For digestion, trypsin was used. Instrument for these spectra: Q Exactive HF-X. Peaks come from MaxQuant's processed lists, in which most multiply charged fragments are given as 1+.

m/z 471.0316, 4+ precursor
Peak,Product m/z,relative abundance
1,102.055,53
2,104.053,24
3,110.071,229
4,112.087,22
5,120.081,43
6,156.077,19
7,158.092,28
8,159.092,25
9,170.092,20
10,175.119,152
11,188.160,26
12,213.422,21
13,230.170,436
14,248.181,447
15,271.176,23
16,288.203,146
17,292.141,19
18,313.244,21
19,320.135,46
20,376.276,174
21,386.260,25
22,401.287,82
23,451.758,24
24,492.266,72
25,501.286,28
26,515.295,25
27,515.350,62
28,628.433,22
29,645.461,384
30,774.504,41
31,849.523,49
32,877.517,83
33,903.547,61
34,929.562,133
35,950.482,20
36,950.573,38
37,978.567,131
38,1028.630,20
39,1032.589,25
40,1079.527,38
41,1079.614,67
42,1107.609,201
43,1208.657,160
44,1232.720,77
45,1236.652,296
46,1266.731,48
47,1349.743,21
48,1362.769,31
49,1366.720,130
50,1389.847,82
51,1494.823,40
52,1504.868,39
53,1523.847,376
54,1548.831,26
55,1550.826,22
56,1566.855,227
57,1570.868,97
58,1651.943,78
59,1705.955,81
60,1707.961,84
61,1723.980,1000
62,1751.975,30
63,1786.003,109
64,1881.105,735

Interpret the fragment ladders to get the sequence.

The precursor m/z of 471.0316 at charge 4+ translates to a neutral mass of 1880.097 Da.

y ions in order from the C-terminus, measured from water plus a proton (19.018):
y1 376.276: +357.258 = K(+229.16)
y3 645.461: +269.185 = a gap that may be L/I + R (this step gives no order)
y4 774.504: +129.043 = E
y5 903.547: +129.043 = E
y6 1032.589: +129.042 = E
y7 1389.847: +357.258 = K(+229.16)
y8 1504.868: +115.021 = D
From the last y ion to the whole peptide (MH+): 376.24 = F with the terminal +229.16

From a start of one proton (1.007), the b ions read from the N-terminal end:
b2 492.266: +491.259 = a gap that may be D + F, or M + M, after taking off the terminal +229.16 (this step gives no order)
b3 849.523: +357.257 = K(+229.16)
b4 978.567: +129.044 = E
b5 1107.609: +129.042 = E
b6 1236.652: +129.043 = E
b7 1349.743: +113.091 = L/I
Between the last b ion and the whole peptide (MH+ - H2O): 513.35 = a gap that may be K(+229.16) + R (this step gives no order)

b 1349.743 plus y 376.276 differs from the neutral mass plus two protons by 156.09 = R

The match is (tmt)-FDK(tmt)EEEIRK(tmt) (calculated mass 1880.098 Da). Telling L from I takes more than these masses.

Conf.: high, 99%
Peak annotations: parent at 1881.105, cleaved tag at 230.170, y3 at 645.461, b6 at 1236.652, b5 at 1107.609, y1 at 376.276, a6 at 1208.657, b4 at 978.567, y7 at 1389.847, b2 at 492.266, a5 at 1079.614, y2-NH3 at 515.350, y5 at 903.547, imm. E at 102.055, b3 at 849.523, imm. F at 120.081, y4 at 774.504, y8 at 1504.868, a4 at 950.573, y6 at 1032.589, y3-NH3 at 628.433, imm. R-NH3 at 112.087, b7 at 1349.743